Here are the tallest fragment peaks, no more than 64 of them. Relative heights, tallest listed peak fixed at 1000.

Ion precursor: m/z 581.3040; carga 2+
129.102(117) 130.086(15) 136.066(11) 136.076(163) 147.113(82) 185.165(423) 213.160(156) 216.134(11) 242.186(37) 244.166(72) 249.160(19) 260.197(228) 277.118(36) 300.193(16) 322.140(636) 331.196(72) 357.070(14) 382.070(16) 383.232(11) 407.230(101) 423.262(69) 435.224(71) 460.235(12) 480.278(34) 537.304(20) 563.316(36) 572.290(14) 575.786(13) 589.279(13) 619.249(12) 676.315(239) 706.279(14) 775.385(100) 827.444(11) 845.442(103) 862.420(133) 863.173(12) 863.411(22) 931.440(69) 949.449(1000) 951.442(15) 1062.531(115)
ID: VLSSVSEESPK [99%]
Molecular formula: C49H84N12O20
Calculated monoisotopic mass: 1160.5925 Da
Error: +0.8 ppm
Precursor neutral mass: 1160.593 Da
Ions assigned: {"949.449": "y(9)", "185.165": "a(2)", "676.315": "y(6)", "213.160": "b(2)", "862.420": "y(8)", "129.102": "y(1)-H2O", "1062.531": "y(10)", "775.385": "y(7)", "147.113": "y(1)", "331.196": "y(3)", "244.166": "y(2)", "931.440": "y(9)-H2O", "300.193": "b(3)", "130.086": "y(1)-NH3", "589.279": "y(5)", "460.235": "y(4)"}

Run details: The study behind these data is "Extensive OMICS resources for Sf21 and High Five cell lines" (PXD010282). Organisms in this study: Spodoptera frugiperda and Trichoplusia ni. Conditions of this sample: strain: High Five; material: cells; extract: tryptic peptides, high pH reversed-phase prefractionated; method: MaxQuant Andromeda peak list, HCD FTMS. Proteins were subjected to digestion with trypsin. Peaks come from MaxQuant's processed lists, in which most multiply charged fragments are given as 1+.